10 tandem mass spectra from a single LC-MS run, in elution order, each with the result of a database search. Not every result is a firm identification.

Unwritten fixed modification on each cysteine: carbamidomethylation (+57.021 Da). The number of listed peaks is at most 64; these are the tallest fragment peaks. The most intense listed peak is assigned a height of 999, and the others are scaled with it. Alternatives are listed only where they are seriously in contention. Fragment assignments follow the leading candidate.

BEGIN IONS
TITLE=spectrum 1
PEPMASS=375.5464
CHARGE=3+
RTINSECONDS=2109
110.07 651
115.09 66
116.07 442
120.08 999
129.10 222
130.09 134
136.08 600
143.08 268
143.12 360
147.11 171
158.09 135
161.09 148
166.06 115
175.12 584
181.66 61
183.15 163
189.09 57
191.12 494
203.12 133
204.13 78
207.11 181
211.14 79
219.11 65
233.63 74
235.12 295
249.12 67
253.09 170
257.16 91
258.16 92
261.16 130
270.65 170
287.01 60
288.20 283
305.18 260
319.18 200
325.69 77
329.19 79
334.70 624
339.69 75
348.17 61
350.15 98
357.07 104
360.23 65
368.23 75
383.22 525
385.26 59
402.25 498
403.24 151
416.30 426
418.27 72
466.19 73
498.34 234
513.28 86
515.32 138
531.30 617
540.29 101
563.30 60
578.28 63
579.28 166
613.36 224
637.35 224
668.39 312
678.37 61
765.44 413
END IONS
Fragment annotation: 147.11 y1 | 416.30 y3 | 668.39 y5 | 334.70 y5++ | 765.44 y6 | 383.22 y6++ | 189.09 b2 | 129.10 y1-H2O | 130.09 y1-NH3 | 257.16 y4-H2O++ | 325.69 y5-H2O++ | 161.09 a2 | 350.15 int. PHD | 110.07 H immonium
Leading candidate: STGLPHDLRK with an M+1 precursor
ID confidence: 98%
Could also be: n/a
Formula: C48H82N16O15
Cleavages seen: 5 of 9

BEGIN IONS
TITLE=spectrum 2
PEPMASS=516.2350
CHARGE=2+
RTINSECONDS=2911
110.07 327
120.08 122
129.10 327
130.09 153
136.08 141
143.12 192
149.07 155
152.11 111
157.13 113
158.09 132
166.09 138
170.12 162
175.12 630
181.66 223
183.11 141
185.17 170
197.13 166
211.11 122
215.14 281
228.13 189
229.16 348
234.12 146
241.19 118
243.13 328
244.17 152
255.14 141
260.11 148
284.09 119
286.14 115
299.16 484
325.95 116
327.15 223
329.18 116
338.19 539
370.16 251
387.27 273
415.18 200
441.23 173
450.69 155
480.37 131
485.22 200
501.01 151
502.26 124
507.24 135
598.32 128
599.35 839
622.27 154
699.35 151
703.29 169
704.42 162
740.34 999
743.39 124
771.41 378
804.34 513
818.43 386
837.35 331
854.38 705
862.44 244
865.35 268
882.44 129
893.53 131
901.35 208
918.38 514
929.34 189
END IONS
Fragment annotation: 175.12 y1 | 485.22 y3 | 703.29 y4 | 804.34 y5 | 918.38 y6 | 228.13 b2 | 329.18 b3 | 158.09 y1-NH3 | 740.34 y5-CH4SO | 854.38 y6-CH4SO | 901.35 y6-NH3 | 450.69 y6-H2O++ | 211.11 b2-NH3 | 136.08 Y immonium
Leading candidate: INTW[Dioxidation]M[Oxidation]YR
ID confidence: 90%
Could also be: n/a
Formula: C45H66N12O14S
Cleavages seen: 5 of 6

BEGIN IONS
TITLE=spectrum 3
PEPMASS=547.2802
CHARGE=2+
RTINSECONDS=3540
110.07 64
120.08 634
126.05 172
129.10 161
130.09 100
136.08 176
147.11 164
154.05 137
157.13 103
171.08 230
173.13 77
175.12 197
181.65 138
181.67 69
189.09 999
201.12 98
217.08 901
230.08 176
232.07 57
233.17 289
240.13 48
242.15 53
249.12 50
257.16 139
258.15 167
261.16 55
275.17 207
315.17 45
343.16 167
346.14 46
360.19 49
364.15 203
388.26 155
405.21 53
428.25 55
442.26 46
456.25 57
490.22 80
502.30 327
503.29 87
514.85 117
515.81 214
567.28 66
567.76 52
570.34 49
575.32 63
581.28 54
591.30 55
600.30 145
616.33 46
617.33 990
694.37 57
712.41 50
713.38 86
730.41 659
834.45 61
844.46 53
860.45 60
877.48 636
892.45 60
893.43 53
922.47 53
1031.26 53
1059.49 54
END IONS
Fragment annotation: 147.11 y1 | 275.17 y2 | 388.26 y3 | 502.30 y4 | 617.33 y5 | 730.41 y6 | 877.48 y7 | 217.08 b2 | 364.15 b3 | 129.10 y1-H2O | 130.09 y1-NH3 | 257.16 y2-H2O | 258.15 y2-NH3 | 600.30 y5-NH3 | 860.45 y7-NH3 | 346.14 b3-H2O | 189.09 a2 | 230.08 int. N[Deamidated]N | 233.17 int. FL-CO | 242.15 int. LQ | 261.16 int. FL | 343.16 int. LN[Deamidated]N | 456.25 int. LN[Deamidated]NL | 120.08 F immonium
Leading candidate: SEFLN[Deamidated]NLQK
ID confidence: 75%
Could also be: SEFLNN[Deamidated]LQK 20%

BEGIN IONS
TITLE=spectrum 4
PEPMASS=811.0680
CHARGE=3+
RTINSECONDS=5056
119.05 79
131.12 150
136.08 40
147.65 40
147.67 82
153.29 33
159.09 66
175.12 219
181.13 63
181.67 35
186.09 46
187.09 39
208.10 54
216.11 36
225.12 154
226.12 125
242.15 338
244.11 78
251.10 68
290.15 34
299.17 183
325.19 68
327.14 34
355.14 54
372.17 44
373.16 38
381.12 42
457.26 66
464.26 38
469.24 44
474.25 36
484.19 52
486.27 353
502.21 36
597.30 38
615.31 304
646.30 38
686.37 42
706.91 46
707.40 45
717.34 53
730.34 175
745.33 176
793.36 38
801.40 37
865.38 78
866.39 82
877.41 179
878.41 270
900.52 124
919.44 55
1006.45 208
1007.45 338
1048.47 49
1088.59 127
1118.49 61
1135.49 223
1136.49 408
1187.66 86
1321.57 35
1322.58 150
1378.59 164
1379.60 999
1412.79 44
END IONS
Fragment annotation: 175.12 y1 | 474.25 y4 | 717.34 y7 | 919.44 y9 | 1048.47 y10 | 646.30 b6
Leading candidate: ESTEKAPIGLGEAVETTAGDMPAR with an M+1 precursor
ID confidence: 65%
Could also be: n/a

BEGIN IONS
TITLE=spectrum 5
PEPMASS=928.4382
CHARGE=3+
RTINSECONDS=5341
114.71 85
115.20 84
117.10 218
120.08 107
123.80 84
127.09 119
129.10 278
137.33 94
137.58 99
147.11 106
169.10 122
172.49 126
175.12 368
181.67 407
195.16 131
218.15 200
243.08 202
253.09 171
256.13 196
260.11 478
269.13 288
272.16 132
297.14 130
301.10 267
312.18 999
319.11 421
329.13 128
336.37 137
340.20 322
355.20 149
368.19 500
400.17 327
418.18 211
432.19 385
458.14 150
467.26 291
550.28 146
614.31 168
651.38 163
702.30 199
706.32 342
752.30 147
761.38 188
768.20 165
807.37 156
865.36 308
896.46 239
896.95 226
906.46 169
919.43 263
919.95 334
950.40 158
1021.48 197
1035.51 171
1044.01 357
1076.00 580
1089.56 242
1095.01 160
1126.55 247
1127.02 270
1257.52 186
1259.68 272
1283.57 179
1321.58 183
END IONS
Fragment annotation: 175.12 y1 | 312.18 y2 | 702.30 y6 | 865.36 y7 | 1076.00 y20++ | 260.11 b2 | 418.18 b4 | 1321.58 y12-CH4SO | 1044.01 y20-CH4SO++ | 329.13 b3-H2O | 400.17 b4-H2O | 256.13 int. TPG | 269.13 int. PGN | 301.10 int. CSA-H2O | 319.11 int. CSA | 368.19 int. PGNV | 432.19 int. CSAL | 467.26 int. PGNVV | 120.08 F immonium
Leading candidate: VCSALTPGNVVLADQGTSFYGM[Oxidation]ADHR with an M+1 precursor
ID confidence: 90%
Could also be: n/a
Formula: C118H184N34O40S2
Cleavages seen: 7 of 25

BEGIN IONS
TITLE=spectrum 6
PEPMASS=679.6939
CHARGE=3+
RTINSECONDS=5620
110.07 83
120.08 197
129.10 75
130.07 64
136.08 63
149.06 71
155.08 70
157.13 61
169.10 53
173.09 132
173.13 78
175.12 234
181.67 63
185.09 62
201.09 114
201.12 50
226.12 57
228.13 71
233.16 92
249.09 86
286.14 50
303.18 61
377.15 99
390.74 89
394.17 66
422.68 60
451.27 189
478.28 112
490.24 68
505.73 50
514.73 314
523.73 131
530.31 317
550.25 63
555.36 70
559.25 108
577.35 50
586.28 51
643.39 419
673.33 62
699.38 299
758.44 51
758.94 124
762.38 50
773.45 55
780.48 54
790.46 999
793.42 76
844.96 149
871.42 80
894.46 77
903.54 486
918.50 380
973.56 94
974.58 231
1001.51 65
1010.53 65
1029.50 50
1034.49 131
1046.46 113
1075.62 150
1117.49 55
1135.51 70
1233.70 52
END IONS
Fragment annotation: 175.12 y1 | 478.28 y4 | 577.35 y5 | 793.42 y7 | 894.46 y8 | 758.44 y14++ | 201.09 b2 | 173.09 a2 | 120.08 F immonium | 758.94 y14++ 13C
Leading candidate: AEFGDGRPVVLTDTVGFVR with an M+2 precursor
ID confidence: 80%
Could also be: n/a

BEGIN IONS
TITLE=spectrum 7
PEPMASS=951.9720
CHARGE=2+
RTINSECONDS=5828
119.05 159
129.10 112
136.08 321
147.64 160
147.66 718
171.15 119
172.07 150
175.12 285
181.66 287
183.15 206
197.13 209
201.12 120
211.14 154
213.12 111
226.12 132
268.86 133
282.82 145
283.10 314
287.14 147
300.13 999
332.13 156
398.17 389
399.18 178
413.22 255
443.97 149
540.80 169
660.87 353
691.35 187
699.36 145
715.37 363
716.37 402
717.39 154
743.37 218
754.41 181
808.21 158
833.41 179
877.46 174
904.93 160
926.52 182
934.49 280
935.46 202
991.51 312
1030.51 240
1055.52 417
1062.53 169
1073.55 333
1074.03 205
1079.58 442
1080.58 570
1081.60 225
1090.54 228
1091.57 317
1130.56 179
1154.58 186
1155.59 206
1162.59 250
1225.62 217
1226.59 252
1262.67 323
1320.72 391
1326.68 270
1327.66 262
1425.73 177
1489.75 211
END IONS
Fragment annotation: 754.41 y6 | 1055.52 y9 | 1154.58 y10 | 1225.62 y11 | 1326.68 y12 | 1489.75 y13 | 172.07 b2 | 300.13 b3 | 413.22 b4 | 129.10 y1-H2O | 991.51 y9-CH4SO | 1262.67 y12-CH4SO | 1425.73 y13-CH4SO | 283.10 b3-NH3 | 136.08 Y immonium | 1155.59 y10 13C
Leading candidate: NGQLYTAVDADLM[Oxidation]LAYK with an M+1 precursor
ID confidence: 99%
Could also be: n/a
Formula: C84H132N20O28S
Cleavages seen: 8 of 16

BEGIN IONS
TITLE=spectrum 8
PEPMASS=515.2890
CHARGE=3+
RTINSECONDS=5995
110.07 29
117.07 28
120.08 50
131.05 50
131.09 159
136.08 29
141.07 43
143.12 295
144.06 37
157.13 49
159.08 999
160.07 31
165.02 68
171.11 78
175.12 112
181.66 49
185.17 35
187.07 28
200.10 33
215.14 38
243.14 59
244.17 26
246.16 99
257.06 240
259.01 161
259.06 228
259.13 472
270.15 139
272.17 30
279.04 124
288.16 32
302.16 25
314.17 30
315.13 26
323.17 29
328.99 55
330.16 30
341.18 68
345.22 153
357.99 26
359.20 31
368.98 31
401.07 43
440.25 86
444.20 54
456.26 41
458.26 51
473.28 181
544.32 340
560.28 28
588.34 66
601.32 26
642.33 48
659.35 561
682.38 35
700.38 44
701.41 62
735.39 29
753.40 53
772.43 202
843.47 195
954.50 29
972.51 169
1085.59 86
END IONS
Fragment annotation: 175.12 y1 | 246.16 y2 | 345.22 y3 | 473.28 y4 | 544.32 y5 | 659.35 y6 | 772.43 y7 | 843.47 y8 | 972.51 y9 | 1085.59 y10 | 171.11 b2 | 359.20 b4 | 458.26 b5 | 700.38 b7 | 456.26 y4-NH3 | 642.33 y6-NH3 | 954.50 y9-H2O | 341.18 b4-H2O | 440.25 b5-H2O | 682.38 b7-H2O | 753.40 b8-H2O | 143.12 a2 | 244.17 a3 | 187.07 int. DA | 200.10 int. AQ | 215.14 int. IE-CO | 243.14 int. IE | 270.15 int. VTS-H2O | 288.16 int. VTS | 314.17 int. IEA | 315.13 int. DAQ
Leading candidate: AVTSVIEALDAQVAR with an M+1 precursor
ID confidence: 99%
Could also be: n/a
Formula: C66H115N19O23
Cleavages seen: 12 of 14

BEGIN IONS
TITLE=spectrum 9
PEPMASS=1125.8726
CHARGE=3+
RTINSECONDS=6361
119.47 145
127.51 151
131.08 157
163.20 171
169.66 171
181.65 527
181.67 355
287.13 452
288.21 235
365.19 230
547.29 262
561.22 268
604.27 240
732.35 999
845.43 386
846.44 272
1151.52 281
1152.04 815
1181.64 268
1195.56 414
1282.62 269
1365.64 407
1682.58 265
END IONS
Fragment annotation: 732.35 y7 | 845.43 y8 | 1152.04 y22++ | 1195.56 y23++ | 1365.64 y26++ | 287.13 b4 | 547.29 b6 | 131.08 a2
Leading candidate: SAGAIFVGPWSPVSLGDYCAGSN[Deamidated]HVLPTAGCAR
ID confidence: 55%
Could also be: SAGAIFVGPWSPVSLGDYCAGSNHVLPTAGCAR with an M+1 precursor 5%

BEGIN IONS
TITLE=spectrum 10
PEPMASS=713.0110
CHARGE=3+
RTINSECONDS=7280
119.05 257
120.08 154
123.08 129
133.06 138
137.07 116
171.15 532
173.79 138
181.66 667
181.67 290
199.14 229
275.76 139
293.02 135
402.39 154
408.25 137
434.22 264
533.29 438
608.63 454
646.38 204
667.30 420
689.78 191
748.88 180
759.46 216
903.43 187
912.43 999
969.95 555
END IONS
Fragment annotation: 434.22 y4 | 533.29 y5 | 646.38 y6 | 759.46 y7 | 912.43 y8 | 748.88 y13++ | 608.63 y16+++ | 969.95 y17++ | 199.14 b2 | 903.43 y16-H2O++ | 171.15 a2
Leading candidate: VVDPDDIETLQDLIVGAMR with a calcium ion in place of two protons (+37.947 Da); the site is not settled
ID confidence: 40%
Could also be: n/a

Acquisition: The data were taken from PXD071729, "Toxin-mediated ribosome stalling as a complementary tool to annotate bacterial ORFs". organism=Mycobacterium tuberculosis H37Rv. The study uses induction of the ribosome-stalling toxin VapC4 in Mycobacterium tuberculosis to find newly synthesized proteins and help annotate open reading frames. A vapC4 expression plasmid was induced (or not) with anhydrotetracycline in a parental strain and a vapBC4 deletion strain, and nascent proteins were labelled and enriched. The peptides come from proteins digested with trypsin. Spectra were acquired on Orbitrap Eclipse.